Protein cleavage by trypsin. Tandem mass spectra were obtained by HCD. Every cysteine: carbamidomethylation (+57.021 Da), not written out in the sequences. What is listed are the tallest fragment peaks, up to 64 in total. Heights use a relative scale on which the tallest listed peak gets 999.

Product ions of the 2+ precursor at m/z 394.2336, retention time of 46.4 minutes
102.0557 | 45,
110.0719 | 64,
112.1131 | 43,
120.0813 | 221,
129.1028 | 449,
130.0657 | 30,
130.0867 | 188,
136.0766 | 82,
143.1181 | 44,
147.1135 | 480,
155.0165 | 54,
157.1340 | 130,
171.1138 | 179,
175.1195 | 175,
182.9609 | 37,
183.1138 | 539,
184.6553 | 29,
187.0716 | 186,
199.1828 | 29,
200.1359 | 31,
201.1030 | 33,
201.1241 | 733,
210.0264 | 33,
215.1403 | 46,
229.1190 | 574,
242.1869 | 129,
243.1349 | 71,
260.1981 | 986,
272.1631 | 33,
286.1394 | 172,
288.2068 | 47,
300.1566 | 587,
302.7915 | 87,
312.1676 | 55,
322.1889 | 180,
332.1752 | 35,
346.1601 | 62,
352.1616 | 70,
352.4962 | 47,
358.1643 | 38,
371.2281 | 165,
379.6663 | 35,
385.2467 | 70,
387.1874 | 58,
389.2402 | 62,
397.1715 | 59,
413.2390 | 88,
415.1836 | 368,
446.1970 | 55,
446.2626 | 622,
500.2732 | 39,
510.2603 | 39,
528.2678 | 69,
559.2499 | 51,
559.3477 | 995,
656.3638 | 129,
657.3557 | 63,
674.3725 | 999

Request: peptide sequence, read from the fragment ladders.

The precursor at m/z 394.2336 with charge 2+ has a neutral mass of 786.453 Da.

y series, reading in from the C-terminus, initial value water plus a proton (19.018):
y1 147.1135: +128.0957 = K
y2 260.1981: +113.0846 = L/I
y3 389.2402: +129.0421 = E
y4 446.2626: +57.0224 = G
y5 559.3477: +113.0851 = L/I
y6 674.3725: +115.0248 = D
MH+ minus the last y ion: 113.09 = L/I

b-ion ladder, read starting at the N-terminus, from a single proton (1.007):
b2 229.1190: +228.1117 = maybe D + L/I, or E + V, or M + P; order not shown
b? 528.2678: +299.1488 = maybe L/I + W; order not shown
Between the last b ion and the whole peptide (MH+ - H2O): 241.18 = maybe K + L/I; order not shown

The peptide that matches is LDLGELK, with a calculated mass of 786.449 Da. Telling L from I takes more than these masses.

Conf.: 0.98
Peak labels: 102.0557 [immonium E]; 129.1028 [y_1-H2O]; 130.0867 [y_1-NH3]; 143.1181 [int LG-CO]; 147.1135 [y_1]; 171.1138 [int LG]; 187.0716 [int GE]; 201.1241 [a_2]; 215.1403 [int EL-CO]; 229.1190 [b_2]; 242.1869 [y_2-H2O]; 243.1349 [int EL]; 260.1981 [y_2]; 286.1394 [int DLG]; 300.1566 [int LGE]; 371.2281 [y_3-H2O]; 389.2402 [y_3]; 413.2390 [int LGEL]; 415.1836 [int DLGE]; 446.2626 [y_4]; 500.2732 [a_5]; 510.2603 [b_5-H2O]; 528.2678 [b_5]; 559.3477 [y_5]; 656.3638 [y_6-H2O]; 674.3725 [y_6]